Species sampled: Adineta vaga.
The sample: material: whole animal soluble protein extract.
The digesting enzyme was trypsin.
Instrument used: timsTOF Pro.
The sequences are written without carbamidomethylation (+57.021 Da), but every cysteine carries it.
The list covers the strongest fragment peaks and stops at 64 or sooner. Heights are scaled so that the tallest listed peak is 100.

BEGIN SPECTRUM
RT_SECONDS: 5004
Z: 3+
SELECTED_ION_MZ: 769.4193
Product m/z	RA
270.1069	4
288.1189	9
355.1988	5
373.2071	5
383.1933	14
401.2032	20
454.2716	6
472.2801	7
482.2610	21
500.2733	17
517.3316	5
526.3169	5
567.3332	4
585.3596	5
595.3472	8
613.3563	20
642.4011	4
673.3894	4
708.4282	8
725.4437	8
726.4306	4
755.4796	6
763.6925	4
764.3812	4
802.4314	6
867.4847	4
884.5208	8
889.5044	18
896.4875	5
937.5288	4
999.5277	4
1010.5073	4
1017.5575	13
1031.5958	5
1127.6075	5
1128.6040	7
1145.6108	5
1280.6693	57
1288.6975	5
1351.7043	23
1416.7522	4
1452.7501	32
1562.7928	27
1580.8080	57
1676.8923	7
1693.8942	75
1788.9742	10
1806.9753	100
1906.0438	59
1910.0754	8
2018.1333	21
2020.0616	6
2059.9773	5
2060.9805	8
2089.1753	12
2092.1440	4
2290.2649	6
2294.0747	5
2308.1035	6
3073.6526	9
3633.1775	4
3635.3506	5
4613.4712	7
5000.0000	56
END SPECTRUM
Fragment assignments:
y6 673.3894
y7 802.4314
y11 1280.6693
y12 1351.7043
y13 1452.7501
y14 1580.8080
y15 1693.8942
y16 1806.9753
y17 1906.0438
b3 288.1189
b4 401.2032
b5 500.2733
b6 613.3563
y14-H2O 1562.7928
y16-H2O 1788.9742
b3-H2O 270.1069
b4-H2O 383.1933
b5-H2O 482.2610
b6-H2O 595.3472
b7-H2O 708.4282
b9-H2O 937.5288
a4 373.2071
a5 472.2801
a6 585.3596
Proposed peptide: ESALVLLQTAPMHIEVADLQK
Conf.: 99%
Other candidates: n/a
PTMs: none
Elemental formula: C102H172N26O32S
Precursor error: +0.4 ppm
Intensity explained: 65%
Bond coverage: 10 of 20
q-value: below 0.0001
Measured neutral mass: 2305.236 Da
Residues the ladder does not order: E1-A3, P11-I14, V16-K21